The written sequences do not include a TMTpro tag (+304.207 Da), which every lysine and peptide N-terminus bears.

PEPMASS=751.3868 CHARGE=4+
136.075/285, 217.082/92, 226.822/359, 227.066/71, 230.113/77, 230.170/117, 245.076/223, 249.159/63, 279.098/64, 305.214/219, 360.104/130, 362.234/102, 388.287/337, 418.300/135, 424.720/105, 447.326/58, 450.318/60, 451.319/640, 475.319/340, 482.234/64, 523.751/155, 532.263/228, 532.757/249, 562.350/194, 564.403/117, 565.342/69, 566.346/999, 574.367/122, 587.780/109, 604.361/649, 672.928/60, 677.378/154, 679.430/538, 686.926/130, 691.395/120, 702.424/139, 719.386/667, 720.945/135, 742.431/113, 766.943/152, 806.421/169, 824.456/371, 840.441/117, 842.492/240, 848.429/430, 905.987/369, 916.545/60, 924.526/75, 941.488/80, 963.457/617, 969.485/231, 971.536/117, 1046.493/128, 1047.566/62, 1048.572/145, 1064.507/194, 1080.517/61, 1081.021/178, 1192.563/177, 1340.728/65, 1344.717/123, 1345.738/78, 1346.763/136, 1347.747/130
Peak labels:
136.075	immonium Y
217.082	int. DT
227.066	int. ED-H2O
230.113	int. TQ
245.076	int. ED
279.098	int. YD
305.214	intact tag
360.104	int. DED
362.234	b1
447.326	a2
451.319	y1
475.319	b2
562.350	int. EK
566.346	y2
604.361	b3
677.378	int. DEK
679.430	y3
691.395	a4
702.424	y6++
719.386	b4
766.943	y7++
806.421	int. DEKE
824.456	y8++
840.441	int. YDEK
842.492	y4
848.429	b5
905.987	y9++
963.457	b6
971.536	y5
1046.493	b7-H2O
1064.507	b7
1081.021	b13++
1192.563	b8
What it could be:
* GLEDEDTQYDEKEYIDK, very strong, 99%
Modified residues: only the fixed ones | Molecular formula: C113[13C]21H207N23[15N]6O47 | Calculated mass: 3001.5226 Da | Precursor error: -1.5 ppm | Intensity explained: 69% | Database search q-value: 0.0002 | Organism: Bdellovibrio bacteriovorus | Observed mass: 3001.518 Da | Order taken from the database: none

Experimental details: The sample was sourced from Bdellovibrio bacteriovorus HD100. The sample: strain: HD100 and K-12 MG1655; material: cell pellet; genotype: wild type; medium: Ca/HEPES buffer. Proteins were digested with trypsin. The data come from Orbitrap Fusion Lumos.